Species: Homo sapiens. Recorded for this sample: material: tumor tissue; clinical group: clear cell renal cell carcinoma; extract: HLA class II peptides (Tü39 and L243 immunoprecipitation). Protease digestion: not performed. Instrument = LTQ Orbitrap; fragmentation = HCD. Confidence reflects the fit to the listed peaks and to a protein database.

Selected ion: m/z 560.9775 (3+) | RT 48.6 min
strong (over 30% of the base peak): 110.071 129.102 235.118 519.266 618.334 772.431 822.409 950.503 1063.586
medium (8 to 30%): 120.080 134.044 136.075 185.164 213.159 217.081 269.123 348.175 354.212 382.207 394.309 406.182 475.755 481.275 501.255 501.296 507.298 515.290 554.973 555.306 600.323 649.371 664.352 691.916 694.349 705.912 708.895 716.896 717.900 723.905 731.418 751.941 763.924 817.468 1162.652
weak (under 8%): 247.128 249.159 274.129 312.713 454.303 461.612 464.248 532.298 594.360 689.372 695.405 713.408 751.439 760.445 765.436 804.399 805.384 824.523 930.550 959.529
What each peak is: y1 +D 134.04, y2 +I 247.13, y6 694.35, y7 +Q 822.41, y8 +K 950.50, y8 2+ 475.76, y9 +I 1063.59, y9 2+ 532.30, y10 +V 1162.65, y13 2+ +GNL 723.91, y14 2+ +P 772.43, y14 3+ 515.29, b2 +HP 235.12, b4 +GN 406.18, b5 +L 519.27, b6 +V 618.33, b7 +I 731.42, b13 2+ 717.90, y7-H2O 804.40, y7-NH3 805.38, y14-NH3 2+ 763.92, b3-H2O 274.13, b5-H2O 501.26, b6-H2O 600.32, b7-H2O 713.41, b13-H2O 2+ 708.90, b14-H2O 2+ 765.44, precursor-H2O 3+ 554.97, precursor-NH3 3+ 555.31, int. LV-CO 185.16, int. LV 213.16, int. PGN 269.12, int. PGNL 382.21, int. PGNLV 481.28, int. PGNLVI 594.36, imm(H) 110.07, imm(F) 120.08
Suggested sequence: HPGNLVIKQRFSGID (very high, 99%)
Mods: none; Formula: C75H121N23O21; Calculated monoisotopic mass: 1679.9107 Da; Matched intensity: 72%; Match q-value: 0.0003; From protein: Nidogen-1 (NID1, P14543); Stretches of unproven order: G3-N4, R10-G13